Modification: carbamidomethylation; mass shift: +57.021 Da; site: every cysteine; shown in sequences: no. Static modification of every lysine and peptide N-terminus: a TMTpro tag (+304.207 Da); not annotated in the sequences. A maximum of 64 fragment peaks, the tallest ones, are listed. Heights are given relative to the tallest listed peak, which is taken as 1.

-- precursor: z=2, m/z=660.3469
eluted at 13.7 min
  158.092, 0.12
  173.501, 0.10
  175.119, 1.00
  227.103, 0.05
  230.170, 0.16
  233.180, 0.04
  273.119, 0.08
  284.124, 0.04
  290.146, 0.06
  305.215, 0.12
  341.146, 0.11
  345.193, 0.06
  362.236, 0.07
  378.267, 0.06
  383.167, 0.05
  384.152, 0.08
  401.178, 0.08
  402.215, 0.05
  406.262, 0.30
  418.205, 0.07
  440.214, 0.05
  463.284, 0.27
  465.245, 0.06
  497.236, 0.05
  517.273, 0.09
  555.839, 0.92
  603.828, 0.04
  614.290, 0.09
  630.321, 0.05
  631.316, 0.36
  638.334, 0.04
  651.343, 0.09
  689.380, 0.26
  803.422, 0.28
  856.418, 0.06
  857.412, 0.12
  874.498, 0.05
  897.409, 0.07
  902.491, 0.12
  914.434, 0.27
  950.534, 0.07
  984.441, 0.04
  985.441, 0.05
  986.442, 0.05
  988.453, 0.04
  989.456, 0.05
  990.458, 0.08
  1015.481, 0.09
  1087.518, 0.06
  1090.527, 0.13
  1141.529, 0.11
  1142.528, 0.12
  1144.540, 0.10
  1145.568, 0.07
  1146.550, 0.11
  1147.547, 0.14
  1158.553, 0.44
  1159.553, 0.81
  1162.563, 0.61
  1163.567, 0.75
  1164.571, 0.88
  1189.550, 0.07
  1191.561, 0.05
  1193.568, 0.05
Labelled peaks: [(158.092, "y1-NH3+"), (175.119, "y1+"), (273.119, "y2-NH3+"), (284.124, "int. GPE"), (290.146, "y2+"), (305.215, "intact tag"), (341.146, "int. PEN"), (378.267, "a1+"), (401.178, "y3-NH3+"), (406.262, "b1+"), (418.205, "y3+"), (440.214, "int. PENV"), (463.284, "b2+"), (517.273, "y4+"), (614.290, "y5-NH3+"), (631.316, "y5+"), (651.343, "parent-H2O++"), (689.380, "b4+"), (803.422, "b5+"), (857.412, "y7+"), (874.498, "a6+"), (897.409, "y8-NH3+"), (902.491, "b6+"), (914.434, "y8+"), (1145.568, "b8+")]
Ranking:
#1 TGPENVQDR [almost certain]
Modifications: only the fixed ones
Chemical formula: C48[13C]7H91N15[15N]2O20
Theoretical neutral mass: 1318.6802 Da
Share of listed intensity explained: 38%
Bond coverage: 7 of 8
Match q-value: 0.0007
Organism: Rattus norvegicus
Order taken from the database: P3-E4

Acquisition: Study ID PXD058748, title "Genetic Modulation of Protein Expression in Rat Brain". Taxonomy: Rattus norvegicus. Sample conditions: material: whole brain. Digestion: trypsin. The fragmentation method was HCD, and the measurements were made on Orbitrap Fusion.